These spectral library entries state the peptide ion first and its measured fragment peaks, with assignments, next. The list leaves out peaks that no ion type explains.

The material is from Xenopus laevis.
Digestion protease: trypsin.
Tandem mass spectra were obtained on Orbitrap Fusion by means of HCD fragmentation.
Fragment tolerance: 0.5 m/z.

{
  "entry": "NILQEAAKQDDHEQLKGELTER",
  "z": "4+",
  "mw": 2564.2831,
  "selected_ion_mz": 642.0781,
  "peak_mz": [175.0, 200.2, 228.1, 341.1, 452.2, 498.7, 633.0, 656.8, 670.4, 704.2, 736.6, 742.3, 780.3, 840.5, 849.4, 913.7, 945.6, 949.1, 984.6, 1049.1],
  "RelativeIntensity": [12, 82, 25, 6, 6, 6, 15, 14, 20, 20, 37, 22, 100, 10, 30, 12, 8, 12, 31, 19],
  "ion": ["y1", "a2", "b2", "b3", "b4-NH3", "b9²⁺", "y16³⁺", "y17³⁺", "y11²⁺", "y6", "y19-H2O³⁺", "y19³⁺", "y20³⁺", "y14-H2O²⁺ or a8", "y14²⁺", "y15²⁺", "y8", "y16²⁺", "y17²⁺", "y18²⁺"]
}
Confidence: 99%

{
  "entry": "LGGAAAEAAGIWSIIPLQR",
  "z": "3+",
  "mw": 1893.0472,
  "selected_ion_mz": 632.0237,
  "peak_mz": [159.0, 200.2, 228.1, 257.1, 314.0, 356.8, 513.2, 514.3, 570.2, 626.3, 739.4, 769.3, 826.4, 827.4, 882.3, 883.3, 1012.5, 1013.5, 1137.5, 1155.6, 1182.6],
  "RelativeIntensity": [52, 10, 7, 21, 9, 8, 100, 14, 6, 28, 17, 25, 31, 17, 13, 7, 24, 12, 4, 3, 7],
  "ion": ["imm(W)", "a3", "b3", "y4²⁺", "y5²⁺", "b9²⁺", "y4", "y4 13C", "b7", "y5", "y6", "b10", "y7", "y7 13C", "b11", "b11 13C", "y8", "y8 13C", "b13-H2O", "b13", "y10"]
}
Confidence: 99%

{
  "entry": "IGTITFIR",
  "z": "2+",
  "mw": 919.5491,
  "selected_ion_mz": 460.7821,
  "peak_mz": [143.1, 171.0, 175.1, 254.1, 271.1, 272.1, 288.1, 366.8, 418.2, 435.2, 436.1, 519.3, 536.2, 615.4, 649.3, 650.3, 750.4, 807.4],
  "RelativeIntensity": [14, 36, 36, 20, 11, 16, 10, 17, 5, 22, 6, 8, 100, 3, 39, 18, 29, 98],
  "ion": ["a2", "b2", "y1", "b3-H2O", "y2-NH3", "b3", "y2", "y6-H2O²⁺", "y3-NH3", "y3", "y3 13C", "y4-NH3", "y4", "b6-H2O", "y5", "y5 13C", "y6", "y7"]
}
Confidence: 99%

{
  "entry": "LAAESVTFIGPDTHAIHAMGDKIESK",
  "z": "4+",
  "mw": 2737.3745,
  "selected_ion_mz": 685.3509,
  "peak_mz": [129.1, 157.0, 185.2, 234.1, 363.2, 604.4, 759.3, 769.4, 875.5, 904.0, 960.6, 978.4, 1034.0, 1084.5, 1115.4, 1299.6],
  "RelativeIntensity": [13, 32, 41, 13, 8, 11, 8, 10, 25, 100, 35, 16, 29, 35, 5, 6],
  "ion": ["y1-H2O", "a2", "b2", "y2", "y3", "y5", "y7-NH3", "y14²⁺", "y16²⁺", "y17²⁺", "y18²⁺", "y9", "y19²⁺", "y20²⁺", "y10", "y12"]
}
Confidence: 99%